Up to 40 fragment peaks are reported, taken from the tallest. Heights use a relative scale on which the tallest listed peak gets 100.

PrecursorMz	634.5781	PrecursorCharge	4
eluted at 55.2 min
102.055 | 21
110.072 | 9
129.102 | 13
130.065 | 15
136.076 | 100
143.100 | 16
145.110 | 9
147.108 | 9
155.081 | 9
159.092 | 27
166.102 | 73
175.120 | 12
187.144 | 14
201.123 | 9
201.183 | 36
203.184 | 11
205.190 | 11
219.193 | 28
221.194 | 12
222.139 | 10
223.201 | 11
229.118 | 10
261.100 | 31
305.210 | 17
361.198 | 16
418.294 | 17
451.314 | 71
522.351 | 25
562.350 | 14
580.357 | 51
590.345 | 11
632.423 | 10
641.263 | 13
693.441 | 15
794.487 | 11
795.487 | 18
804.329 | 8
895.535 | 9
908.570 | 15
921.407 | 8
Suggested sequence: WGDAGATYVVESTGVFTTIEK[iTRAQ8plex]
Match confidence: fairly confident, 90%
Also possible: -
Elemental formula: C108[13C]7H175N26[15N]O37
Calculated monoisotopic mass: 2534.2847 Da
Error: -0.6 ppm
Explained intensity: 44%
Bonds covered: 6 of 20
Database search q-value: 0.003
Protein's organism: Ctenopharyngodon idella
Precursor neutral mass: 2534.283 Da
Residues the ladder does not order: W1-V9, V10-F16
Assigned peaks: 451.314 y1 | 580.357 y2 | 693.441 y3 | 794.487 y4 | 895.535 y5 | 921.407 b9 | 562.350 y2-H2O | 641.263 b7-H2O | 804.329 b8-H2O | 102.055 imm. E | 136.076 imm. Y | 159.092 imm. W | 305.210 tag ion

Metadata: In terms of species, the sample is from Ctenopharyngodon idella. Grass carp were immunised with a targeted-epitope gene vaccine against Vibrio mimicus and the host proteome was compared with a control using iTRAQ labelling. The samples were the same as those used for RNA sequencing. Peptides were generated by digestion with trypsin. Note that the instrument was Q Exactive.